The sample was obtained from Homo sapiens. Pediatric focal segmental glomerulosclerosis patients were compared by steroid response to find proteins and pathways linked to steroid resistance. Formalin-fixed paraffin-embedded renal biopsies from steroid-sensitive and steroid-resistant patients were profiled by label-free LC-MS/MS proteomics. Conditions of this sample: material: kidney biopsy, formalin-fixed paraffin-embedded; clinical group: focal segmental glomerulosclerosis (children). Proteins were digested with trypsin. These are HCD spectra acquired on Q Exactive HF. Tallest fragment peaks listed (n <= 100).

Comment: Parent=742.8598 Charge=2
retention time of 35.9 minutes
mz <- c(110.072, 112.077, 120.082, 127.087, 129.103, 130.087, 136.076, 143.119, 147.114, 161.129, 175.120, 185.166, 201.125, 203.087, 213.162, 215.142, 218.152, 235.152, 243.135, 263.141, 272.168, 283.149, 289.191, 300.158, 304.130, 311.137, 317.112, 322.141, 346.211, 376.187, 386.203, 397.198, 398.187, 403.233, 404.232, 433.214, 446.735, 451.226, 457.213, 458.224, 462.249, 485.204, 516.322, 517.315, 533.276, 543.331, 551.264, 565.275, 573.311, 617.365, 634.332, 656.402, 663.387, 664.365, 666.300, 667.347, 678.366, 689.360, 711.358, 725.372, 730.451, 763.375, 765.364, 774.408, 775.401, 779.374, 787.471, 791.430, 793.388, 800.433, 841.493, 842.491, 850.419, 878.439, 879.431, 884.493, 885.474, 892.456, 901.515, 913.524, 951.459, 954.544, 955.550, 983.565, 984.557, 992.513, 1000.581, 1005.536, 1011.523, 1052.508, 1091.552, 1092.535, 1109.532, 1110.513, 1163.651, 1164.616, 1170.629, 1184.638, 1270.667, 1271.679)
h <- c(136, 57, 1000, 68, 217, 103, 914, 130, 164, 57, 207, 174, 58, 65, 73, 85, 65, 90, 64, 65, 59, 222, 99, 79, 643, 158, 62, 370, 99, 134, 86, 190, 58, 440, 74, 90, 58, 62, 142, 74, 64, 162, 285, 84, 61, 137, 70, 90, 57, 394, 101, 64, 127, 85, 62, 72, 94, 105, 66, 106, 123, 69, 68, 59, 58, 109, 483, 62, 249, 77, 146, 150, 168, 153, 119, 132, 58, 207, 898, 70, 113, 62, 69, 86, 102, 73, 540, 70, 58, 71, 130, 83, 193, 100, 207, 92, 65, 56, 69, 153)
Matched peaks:
175.120  y1 +R
462.249  y3 +TW
533.276  y4 +A
634.332  y5 +T
763.375  y6 +E
850.419  y7 +S
951.459  y8 +T
1052.508  y9 +T
1109.532  y10 +G
376.187  b3 +[Formyl]-ALY
433.214  b4 +G
136.076  imm. Y
Assignment: [Formyl]-ALYGTTSETATWR (confidence 40%)
Neutral mass: 1483.705 Da